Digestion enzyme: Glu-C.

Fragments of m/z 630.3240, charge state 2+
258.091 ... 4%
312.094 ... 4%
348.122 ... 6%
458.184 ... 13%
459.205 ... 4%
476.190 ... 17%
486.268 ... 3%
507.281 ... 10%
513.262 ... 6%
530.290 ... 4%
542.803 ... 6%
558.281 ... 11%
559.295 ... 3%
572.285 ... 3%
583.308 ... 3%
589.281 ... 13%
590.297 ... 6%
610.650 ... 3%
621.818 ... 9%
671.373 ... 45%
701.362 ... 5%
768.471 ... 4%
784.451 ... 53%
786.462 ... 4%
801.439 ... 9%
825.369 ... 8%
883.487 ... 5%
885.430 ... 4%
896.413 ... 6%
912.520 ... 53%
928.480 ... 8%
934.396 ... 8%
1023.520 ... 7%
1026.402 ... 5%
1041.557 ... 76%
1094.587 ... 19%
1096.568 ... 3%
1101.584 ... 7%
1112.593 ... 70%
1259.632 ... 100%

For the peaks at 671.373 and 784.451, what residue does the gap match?
The match is leucine or isoleucine (L/I): gap 113.078, residue mass 113.084.

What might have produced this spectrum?
  GTDGKVILQEAE (99%)

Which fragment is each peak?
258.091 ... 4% [?]
312.094 ... 4% [?]
348.122 ... 6% [?]
458.184 ... 13% [y4-H2O]
459.205 ... 4% [?]
476.190 ... 17% [y4]
486.268 ... 3% [?]
507.281 ... 10% [?]
513.262 ... 6% [?]
530.290 ... 4% [a6]
542.803 ... 6% [?]
558.281 ... 11% [b6]
559.295 ... 3% [?]
572.285 ... 3% [?]
583.308 ... 3% [?]
589.281 ... 13% [y5]
590.297 ... 6% [?]
610.650 ... 3% [?]
621.818 ... 9% [p-NH3 2+]
671.373 ... 45% [b7]
701.362 ... 5% [?]
768.471 ... 4% [?]
784.451 ... 53% [b8]
786.462 ... 4% [?]
801.439 ... 9% [y7]
825.369 ... 8% [?]
883.487 ... 5% [?]
885.430 ... 4% [?]
896.413 ... 6% [?]
912.520 ... 53% [b9]
928.480 ... 8% [?]
934.396 ... 8% [?]
1023.520 ... 7% [?]
1026.402 ... 5% [?]
1041.557 ... 76% [b10]
1094.587 ... 19% [b11-H2O]
1096.568 ... 3% [?]
1101.584 ... 7% [y10]
1112.593 ... 70% [b11]
1259.632 ... 100% [?]

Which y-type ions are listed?
y4, y5, y7 and y10.

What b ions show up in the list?
b6, b7, b8, b9, b10 and b11.

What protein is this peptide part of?
Lupus La protein (ssb-1, O01806), residues 291 to 302.

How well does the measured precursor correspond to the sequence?
The mass error is -5.6 ppm, as the calculated m/z is 630.3275.